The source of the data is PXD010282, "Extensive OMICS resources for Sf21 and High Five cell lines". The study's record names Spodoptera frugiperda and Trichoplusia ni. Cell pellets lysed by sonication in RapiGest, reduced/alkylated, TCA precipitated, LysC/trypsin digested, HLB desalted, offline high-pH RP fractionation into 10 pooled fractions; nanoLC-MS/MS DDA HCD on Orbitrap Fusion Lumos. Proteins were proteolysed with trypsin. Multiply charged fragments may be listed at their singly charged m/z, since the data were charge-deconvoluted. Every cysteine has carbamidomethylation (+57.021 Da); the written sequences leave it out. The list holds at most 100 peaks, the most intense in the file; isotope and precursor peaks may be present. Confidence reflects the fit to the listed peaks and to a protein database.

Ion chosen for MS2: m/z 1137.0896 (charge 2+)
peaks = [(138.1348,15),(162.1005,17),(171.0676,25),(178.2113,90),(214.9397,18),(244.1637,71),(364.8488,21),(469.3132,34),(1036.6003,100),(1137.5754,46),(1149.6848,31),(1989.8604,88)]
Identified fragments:
244.1637,y2+
469.3132,y4+
1036.6003,y9+
1149.6848,y10+
Possible peptides:
#1 ESVLEQQYM(ox)IPEIEVPKPK | uncertain